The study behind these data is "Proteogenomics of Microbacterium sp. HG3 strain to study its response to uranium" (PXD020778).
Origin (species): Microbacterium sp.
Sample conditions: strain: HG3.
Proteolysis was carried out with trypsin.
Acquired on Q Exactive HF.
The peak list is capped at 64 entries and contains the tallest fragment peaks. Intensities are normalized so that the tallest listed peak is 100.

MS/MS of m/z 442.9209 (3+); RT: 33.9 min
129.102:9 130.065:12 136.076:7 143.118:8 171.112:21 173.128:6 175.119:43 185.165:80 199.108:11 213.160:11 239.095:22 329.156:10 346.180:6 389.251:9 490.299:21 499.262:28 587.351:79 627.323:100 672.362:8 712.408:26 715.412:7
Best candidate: RLNDAGIPTTLR [0.99]
Modified residues: none
Calculated monoisotopic mass: 1325.7415 Da
Precursor error: -0.5 ppm
Intensity explained: 61%
Backbone bonds with an ion: 6 of 11
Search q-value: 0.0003
Precursor neutral mass: 1325.741 Da
Stretches of unproven order: R1-D4, A5-G6, T10-L11
Ion assignments: 143.118 int(GI-CO), 171.112 int(GI), 175.119 y1, 199.108 int(PT), 389.251 y3, 490.299 y4, 499.262 b4, 587.351 y5, 627.323 b6